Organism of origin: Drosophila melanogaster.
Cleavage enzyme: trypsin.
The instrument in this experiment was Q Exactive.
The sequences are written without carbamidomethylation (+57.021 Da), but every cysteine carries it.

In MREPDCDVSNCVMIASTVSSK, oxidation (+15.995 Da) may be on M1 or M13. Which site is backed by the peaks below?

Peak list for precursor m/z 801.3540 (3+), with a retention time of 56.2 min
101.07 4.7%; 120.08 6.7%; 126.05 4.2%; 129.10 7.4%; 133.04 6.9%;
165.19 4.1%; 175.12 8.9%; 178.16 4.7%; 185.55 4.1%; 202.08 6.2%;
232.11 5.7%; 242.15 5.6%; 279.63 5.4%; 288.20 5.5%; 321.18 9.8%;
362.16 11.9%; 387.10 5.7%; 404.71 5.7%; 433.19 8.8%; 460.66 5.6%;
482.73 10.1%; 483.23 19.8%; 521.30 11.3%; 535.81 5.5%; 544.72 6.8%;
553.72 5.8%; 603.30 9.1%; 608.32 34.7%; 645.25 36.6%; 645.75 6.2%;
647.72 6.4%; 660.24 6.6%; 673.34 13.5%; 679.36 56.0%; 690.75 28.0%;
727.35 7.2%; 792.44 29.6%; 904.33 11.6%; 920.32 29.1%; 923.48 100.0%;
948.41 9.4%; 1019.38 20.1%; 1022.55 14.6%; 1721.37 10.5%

Localization to M1 is in line with b5 at 645.25, b7 at 920.32 and y9 at 923.48; localization to M13 is not. It is on M1, making the peptide M[+15.9949]REPDCDVSNCVMIASTVSSK.

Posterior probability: 0.99
Peak labels:
321.18  y3
521.30  y5
608.32  y6
679.36  y7
792.44  y8
923.48  y9
1022.55  y10
433.19  b3
645.25  b5
920.32  b7
460.66  b7²⁺
1019.38  b8
553.72  b9²⁺
690.75  b11²⁺
129.10  y1-H2O
544.72  b9-H2O²⁺
202.08  internal-SN
133.04  C(cam) immonium